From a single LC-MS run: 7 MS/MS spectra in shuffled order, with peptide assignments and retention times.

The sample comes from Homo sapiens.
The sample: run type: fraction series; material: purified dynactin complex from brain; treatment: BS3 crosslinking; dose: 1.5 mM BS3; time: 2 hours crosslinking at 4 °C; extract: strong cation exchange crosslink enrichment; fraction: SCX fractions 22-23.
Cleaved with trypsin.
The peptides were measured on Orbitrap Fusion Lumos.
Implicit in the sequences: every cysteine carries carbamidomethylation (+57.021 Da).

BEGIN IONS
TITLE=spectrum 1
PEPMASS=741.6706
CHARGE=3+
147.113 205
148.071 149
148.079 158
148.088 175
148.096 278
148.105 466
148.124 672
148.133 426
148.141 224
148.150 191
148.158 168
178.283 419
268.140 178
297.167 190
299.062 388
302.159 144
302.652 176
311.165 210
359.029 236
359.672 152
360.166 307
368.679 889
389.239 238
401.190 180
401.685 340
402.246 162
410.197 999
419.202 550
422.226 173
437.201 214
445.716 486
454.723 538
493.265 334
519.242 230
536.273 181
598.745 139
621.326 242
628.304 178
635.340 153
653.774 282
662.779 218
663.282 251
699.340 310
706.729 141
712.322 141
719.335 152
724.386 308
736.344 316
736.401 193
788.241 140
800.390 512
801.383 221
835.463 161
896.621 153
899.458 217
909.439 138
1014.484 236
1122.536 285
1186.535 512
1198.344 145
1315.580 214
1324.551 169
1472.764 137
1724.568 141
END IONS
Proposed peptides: {"QRHAQDTAEGDDVTYM[Oxidation]LEK": "confident"}
Explained peaks:
ion	m/z
y1	147.11
b2-NH3	268.14
b5-H2O^2	302.16
b5-NH3^2	302.65
b5^2	311.17
b6-H2O^2	359.67
b6-NH3^2	360.17
b6^2	368.68
y3	389.24
b7-H2O^2	410.20
b7^2	419.20
b3	422.23
b8-H2O^2	445.72
b8^2	454.72
b4	493.27
b9^2	519.24
y4	536.27
b5	621.33
y5-CH4SO	635.34
b12-H2O^2	653.77
b12^2	662.78
b12^2 13C	663.28
y5	699.34
b13^2	712.32
b6	736.34
y6	800.39
y7-CH4SO	835.46
y7	899.46
y8	1014.48
y10-CH4SO	1122.54
y10	1186.54
y11	1315.58
b12	1324.55
RT (min): 35.5

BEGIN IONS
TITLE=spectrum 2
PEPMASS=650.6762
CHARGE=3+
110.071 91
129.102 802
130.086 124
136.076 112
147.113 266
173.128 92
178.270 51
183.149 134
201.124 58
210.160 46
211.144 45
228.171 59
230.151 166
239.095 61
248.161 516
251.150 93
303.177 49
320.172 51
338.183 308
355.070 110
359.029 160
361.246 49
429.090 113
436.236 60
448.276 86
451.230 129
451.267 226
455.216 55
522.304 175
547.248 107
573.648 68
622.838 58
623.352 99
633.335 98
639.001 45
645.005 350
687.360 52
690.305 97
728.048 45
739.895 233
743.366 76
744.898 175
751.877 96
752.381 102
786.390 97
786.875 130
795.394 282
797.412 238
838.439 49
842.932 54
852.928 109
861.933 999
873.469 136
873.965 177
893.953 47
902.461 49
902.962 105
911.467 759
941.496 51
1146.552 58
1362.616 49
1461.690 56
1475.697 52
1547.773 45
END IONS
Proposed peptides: {"KVEDLQFRVEEESITK": "confident"}
Explained peaks:
ion	m/z
y1-H2O	129.10
y1-NH3	130.09
y1	147.11
int. SI-CO	173.13
int. SI	201.12
b2-H2O	210.16
b2-NH3	211.14
b2	228.17
y2-H2O	230.15
y2	248.16
y3	361.25
y4	448.28
b4-NH3	455.22
b10^2	622.84
prec-NH3^3	645.01
b11^2	687.36
y12^2	739.90
b12-NH3^2	743.37
b12^2	751.88
b12^2 13C	752.38
b13-H2O^2	786.39
b13-NH3^2	786.88
b13^2	795.39
y13^2	797.41
b14-H2O^2	842.93
y14-H2O^2	852.93
y14^2	861.93
b15-NH3^2	893.95
b15^2	902.46
y15-NH3^2	902.96
y15^2	911.47
RT (min): 48.0

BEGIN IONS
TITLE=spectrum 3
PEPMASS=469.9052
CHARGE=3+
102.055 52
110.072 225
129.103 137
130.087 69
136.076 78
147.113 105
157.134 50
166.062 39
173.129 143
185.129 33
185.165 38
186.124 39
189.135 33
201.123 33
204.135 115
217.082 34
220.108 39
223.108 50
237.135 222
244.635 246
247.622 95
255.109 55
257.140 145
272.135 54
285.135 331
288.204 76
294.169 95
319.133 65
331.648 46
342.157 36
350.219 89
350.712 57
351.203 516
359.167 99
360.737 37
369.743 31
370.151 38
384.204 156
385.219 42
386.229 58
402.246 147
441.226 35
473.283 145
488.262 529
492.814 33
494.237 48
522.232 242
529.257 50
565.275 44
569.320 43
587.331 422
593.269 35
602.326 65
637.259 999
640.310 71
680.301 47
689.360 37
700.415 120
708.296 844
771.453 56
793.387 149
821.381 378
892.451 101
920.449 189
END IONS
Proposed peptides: {"DRSYDALVHFGK": "confident"}
Explained peaks:
ion	m/z
imm H	110.07
y1-H2O	129.10
y1-NH3	130.09
imm Y	136.08
y1	147.11
int. AL-CO	157.13
int. AL	185.13
y2-H2O	186.12
y2	204.14
int. VH	237.14
y4^2	244.64
b2-NH3	255.11
int. HF-CO	257.14
b2	272.14
int. HF	285.14
y5^2	294.17
b5^2	319.13
int. HFG	342.16
int. LVH	350.22
y6^2	350.71
y3	351.20
b3	359.17
int. VHF	384.20
y7^2	386.23
int. VHFG	441.23
y4	488.26
a4	494.24
b4	522.23
b9^2	529.26
y5	587.33
b5	637.26
a6	680.30
y6	700.42
b6	708.30
y7	771.45
a7	793.39
b7	821.38
a8	892.45
b8	920.45
RT (min): 47.3

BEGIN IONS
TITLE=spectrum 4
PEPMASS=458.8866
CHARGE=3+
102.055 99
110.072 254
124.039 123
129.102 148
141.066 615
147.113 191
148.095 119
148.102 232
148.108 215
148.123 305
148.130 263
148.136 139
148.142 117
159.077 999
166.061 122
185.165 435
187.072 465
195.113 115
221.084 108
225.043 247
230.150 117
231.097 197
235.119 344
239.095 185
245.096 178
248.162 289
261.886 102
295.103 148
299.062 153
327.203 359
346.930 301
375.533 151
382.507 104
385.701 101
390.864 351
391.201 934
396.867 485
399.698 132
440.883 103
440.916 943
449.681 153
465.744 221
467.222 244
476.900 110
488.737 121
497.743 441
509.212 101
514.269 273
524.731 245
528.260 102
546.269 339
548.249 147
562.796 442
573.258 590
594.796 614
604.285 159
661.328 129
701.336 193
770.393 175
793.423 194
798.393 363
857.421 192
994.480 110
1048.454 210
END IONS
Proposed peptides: {"GEPPHSELHPM[Oxidation]K": "confident"}
Explained peaks:
ion	m/z
imm E	102.06
imm H	110.07
y1-H2O	129.10
y1	147.11
a2	159.08
b2	187.07
y2-CH4SO	230.15
y3-CH4SO	327.20
y6^2	385.70
y3	391.20
y10^3	396.87
y8-CH4SO^2	465.74
y8-H2O^2	488.74
y8^2	497.74
y9-CH4SO^2	514.27
y4	528.26
y9^2	546.27
int. PPHSE	548.25
y10-CH4SO^2	562.80
y10^2	594.80
int. PPHSEL	661.33
int. PHSELH	701.34
y6	770.39
y7-CH4SO	793.42
y7	857.42
y8	994.48
RT (min): 21.6

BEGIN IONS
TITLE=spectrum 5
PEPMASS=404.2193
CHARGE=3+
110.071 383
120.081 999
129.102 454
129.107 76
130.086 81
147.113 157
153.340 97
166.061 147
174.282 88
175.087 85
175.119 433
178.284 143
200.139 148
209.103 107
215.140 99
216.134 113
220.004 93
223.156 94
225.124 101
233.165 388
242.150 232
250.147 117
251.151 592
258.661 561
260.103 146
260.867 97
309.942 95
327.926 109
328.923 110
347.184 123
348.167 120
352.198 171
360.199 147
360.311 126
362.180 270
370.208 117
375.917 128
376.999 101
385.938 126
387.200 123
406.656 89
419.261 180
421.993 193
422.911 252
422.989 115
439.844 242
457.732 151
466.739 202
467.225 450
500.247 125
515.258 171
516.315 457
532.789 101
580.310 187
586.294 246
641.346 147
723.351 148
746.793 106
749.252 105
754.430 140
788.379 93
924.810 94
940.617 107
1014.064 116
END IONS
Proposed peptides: {"LHTDLDPGSKK": "confident"}
Explained peaks:
ion	m/z
imm H	110.07
y1-H2O	129.10
y1-NH3	130.09
y1	147.11
a2	223.16
y5-NH3^2	250.15
b2	251.15
y5^2	258.66
b3	352.20
int. PGSK	370.21
y4	419.26
b4	467.23
y5	516.32
b5	580.31
RT (min): 24.5

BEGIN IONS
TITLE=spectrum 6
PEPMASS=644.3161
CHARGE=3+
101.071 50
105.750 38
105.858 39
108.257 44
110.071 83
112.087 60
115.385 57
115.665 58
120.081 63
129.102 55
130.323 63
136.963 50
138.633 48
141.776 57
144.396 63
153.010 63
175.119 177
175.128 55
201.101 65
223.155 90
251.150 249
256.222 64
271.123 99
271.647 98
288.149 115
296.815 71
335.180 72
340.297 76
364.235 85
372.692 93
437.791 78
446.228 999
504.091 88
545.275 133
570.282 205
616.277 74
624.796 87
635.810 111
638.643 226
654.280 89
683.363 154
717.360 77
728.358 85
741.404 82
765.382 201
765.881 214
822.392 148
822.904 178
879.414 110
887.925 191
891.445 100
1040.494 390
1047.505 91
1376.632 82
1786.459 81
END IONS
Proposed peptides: {"MRNPAIQNDFSYYRR": "confident"}
Explained peaks:
ion	m/z
imm Q	101.07
imm R-NH3	112.09
imm F	120.08
y1	175.12
b2-NH3	271.12
b2	288.15
y5^2	372.69
y6^2	446.23
b5	570.28
y9-NH3^2	616.28
y9^2	624.80
prec-NH3^3	638.64
b6	683.36
y12^2	765.38
y12^2 13C	765.88
y13^2	822.39
y6	891.45
b9	1040.49
RT (min): 42.2

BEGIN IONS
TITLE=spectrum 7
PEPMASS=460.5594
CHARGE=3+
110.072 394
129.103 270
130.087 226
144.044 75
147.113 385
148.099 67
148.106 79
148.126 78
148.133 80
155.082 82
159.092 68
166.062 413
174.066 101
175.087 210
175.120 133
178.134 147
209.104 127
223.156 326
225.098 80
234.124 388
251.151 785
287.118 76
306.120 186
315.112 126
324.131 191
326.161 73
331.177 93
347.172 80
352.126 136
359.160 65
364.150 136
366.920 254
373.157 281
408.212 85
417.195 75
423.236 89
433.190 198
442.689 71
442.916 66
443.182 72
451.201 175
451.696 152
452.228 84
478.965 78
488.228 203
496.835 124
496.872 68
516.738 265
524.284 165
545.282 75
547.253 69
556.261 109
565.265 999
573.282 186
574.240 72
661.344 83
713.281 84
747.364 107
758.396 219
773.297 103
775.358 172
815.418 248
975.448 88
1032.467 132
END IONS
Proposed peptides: {"LHPGCGPHTTFR": "confident"}
Explained peaks:
ion	m/z
imm H	110.07
int. PG	155.08
y1	175.12
a2	223.16
b2	251.15
int. PGC	315.11
y5^2	331.18
y7^2	408.21
y3	423.24
y8^2	488.23
y9^2	516.74
y4	524.28
y10-H2O^2	556.26
y5	661.34
y6	758.40
y7	815.42
y8	975.45
y9	1032.47
RT (min): 27.1